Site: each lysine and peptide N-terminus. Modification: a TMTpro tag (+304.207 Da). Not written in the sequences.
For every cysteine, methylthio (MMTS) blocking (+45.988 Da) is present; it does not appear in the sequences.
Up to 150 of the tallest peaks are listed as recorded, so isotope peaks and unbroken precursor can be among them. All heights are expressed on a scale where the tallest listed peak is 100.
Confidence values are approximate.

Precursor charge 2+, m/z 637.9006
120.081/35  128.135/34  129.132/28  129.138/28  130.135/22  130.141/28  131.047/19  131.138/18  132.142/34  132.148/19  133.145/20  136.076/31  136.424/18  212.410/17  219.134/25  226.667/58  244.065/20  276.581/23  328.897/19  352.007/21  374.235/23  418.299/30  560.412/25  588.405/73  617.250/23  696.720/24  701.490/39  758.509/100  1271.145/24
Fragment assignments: 758.51 (b(5)), 588.41 (b(3)), 701.49 (b(4)), 132.14 (tag reporter), 128.14 (tag reporter), 418.30 (b(1)), 129.13 (tag reporter), 130.14 (tag reporter), 129.14 (tag reporter), 219.13 (y(2)), 560.41 (a(3)), 130.14 (tag reporter), 133.15 (tag reporter), 132.15 (tag reporter), 131.14 (tag reporter)
Possible peptides:
- LGLLGLANSL (prob. 99%)
Elemental formula: C52[13C]7H104N12[15N]2O16
Theoretical neutral mass: 1273.7930 Da
Mass error: -5.0 ppm
Matched intensity: 59%
Backbone bonds with an ion: 5 of 9
From protein: Peroxisomal multifunctional enzyme type 2 (HSD17B4, P51659)
Location: 169-178
Precursor neutral mass: 1273.787 Da
Cleavage: one end was not made by the enzyme

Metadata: organism=Homo sapiens. The sample: strain: LNCaP; material: nuclear lysate. The protein sample was treated with trypsin for digestion. Which instrument and fragmentation? Orbitrap Exploris 480 and HCD.